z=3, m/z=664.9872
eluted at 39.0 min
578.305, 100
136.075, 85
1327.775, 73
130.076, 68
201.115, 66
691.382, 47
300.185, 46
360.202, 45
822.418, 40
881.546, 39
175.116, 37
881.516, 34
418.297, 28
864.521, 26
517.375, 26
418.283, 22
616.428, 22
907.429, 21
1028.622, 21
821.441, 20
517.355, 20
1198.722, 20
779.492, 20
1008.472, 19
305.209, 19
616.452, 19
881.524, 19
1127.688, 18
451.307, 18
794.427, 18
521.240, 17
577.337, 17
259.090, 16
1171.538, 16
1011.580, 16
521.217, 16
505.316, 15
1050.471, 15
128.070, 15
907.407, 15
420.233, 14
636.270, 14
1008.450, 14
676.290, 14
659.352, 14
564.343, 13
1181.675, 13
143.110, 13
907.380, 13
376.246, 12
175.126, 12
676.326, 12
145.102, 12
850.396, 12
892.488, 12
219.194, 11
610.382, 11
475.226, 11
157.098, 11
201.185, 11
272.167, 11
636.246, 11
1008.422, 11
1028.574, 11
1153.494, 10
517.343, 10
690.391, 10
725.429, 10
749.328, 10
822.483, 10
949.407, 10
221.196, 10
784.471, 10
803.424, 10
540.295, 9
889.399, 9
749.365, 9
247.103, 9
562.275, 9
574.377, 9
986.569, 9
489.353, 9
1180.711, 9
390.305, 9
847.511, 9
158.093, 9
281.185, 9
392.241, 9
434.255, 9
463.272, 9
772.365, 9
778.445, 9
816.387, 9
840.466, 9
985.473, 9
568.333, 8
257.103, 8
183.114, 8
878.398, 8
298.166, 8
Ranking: {"(+304.21)-GTDIMYTGTLDC(+57.02)WR": 0.99}
PTMs: an iTRAQ 8-plex tag on the N-terminus and carbamidomethylation on C12
Elemental formula: C79[13C]7H133N22[15N]O27S2
Theoretical neutral mass: 1991.9388 Da
Precursor error: +0.5 ppm
Explained intensity: 26%
Cleavages seen: 11 of 13
Protein match: ADP/ATP translocase (SLC25A4, A0ABI7VVA2)
Protein positions: 283-296
Protein's organism: Felis catus
Neutral mass: 1991.940 Da
Interpreted peaks:
- 175.12: y1 +R
- 521.22: y3 +C(+57.02)W
- 636.25: y4 +D
- 749.33: y5 +L
- 850.40: y6 +T
- 907.41: y7 +G
- 1008.45: y8 +T
- 1171.54: y9 +Y
- 463.27: b2 +(+304.21)-GT
- 578.31: b3 +D
- 691.38: b4 +I
- 822.42: b5 +M
- 985.47: b6 +Y
- 158.09: y1-NH3
- 889.40: y7-H2O
- 1153.49: y9-H2O
- 794.43: a5
- 136.08: immonium Y
- 305.21: cleaved tag

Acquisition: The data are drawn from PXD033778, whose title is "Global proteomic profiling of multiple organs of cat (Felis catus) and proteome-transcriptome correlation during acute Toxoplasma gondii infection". The sample comes from Felis catus. The sample: time: 7 days post-infection. Enzyme used for proteolysis: trypsin. Instrument = TripleTOF 5600.